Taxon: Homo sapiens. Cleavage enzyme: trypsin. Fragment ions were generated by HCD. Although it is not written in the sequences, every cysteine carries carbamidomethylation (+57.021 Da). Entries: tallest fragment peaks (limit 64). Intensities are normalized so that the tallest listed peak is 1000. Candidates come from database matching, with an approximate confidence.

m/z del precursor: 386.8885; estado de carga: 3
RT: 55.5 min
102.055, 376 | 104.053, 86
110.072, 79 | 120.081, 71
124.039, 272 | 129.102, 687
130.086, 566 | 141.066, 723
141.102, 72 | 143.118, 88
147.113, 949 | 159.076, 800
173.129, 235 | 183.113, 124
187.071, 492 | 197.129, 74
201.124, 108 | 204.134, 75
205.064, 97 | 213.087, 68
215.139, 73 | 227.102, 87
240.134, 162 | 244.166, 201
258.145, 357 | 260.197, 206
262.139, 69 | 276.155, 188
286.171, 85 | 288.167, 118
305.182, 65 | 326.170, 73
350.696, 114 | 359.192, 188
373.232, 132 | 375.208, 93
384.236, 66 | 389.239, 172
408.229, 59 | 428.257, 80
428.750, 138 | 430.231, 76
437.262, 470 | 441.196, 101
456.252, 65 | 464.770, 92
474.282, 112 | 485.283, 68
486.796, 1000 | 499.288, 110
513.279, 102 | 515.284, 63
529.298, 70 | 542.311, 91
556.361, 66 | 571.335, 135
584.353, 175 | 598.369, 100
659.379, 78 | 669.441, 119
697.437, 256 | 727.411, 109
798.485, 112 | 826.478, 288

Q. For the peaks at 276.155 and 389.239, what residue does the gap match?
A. The peaks are 113.084 apart, matching leucine or isoleucine (L/I) with residue mass 113.084.

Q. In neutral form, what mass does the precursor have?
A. The value is 1157.644 Da, the product of (m/z − 1.00728) and 3.

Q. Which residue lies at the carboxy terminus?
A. That is lysine (K).

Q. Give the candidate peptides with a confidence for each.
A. GEVQRSLLEK (prob. 99%)

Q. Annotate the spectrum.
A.
| m/z | ion |
|---|---|
| 102.055 | E immonium |
| 129.102 | y1-H2O |
| 130.086 | y1-NH3 |
| 147.113 | y1 |
| 159.076 | a2 |
| 173.129 | int SL-CO |
| 183.113 | int SL-H2O |
| 187.071 | b2 |
| 201.124 | int SL |
| 258.145 | a3 |
| 276.155 | y2 |
| 373.232 | y6^2 |
| 384.236 | int VQR |
| 389.239 | y3 |
| 428.257 | y7-H2O^2 |
| 428.750 | y7-NH3^2 |
| 437.262 | y7^2 |
| 485.283 | int QRSL |
| 486.796 | y8^2 |
| 513.279 | int EVQR |
| 542.311 | y9-H2O^2 |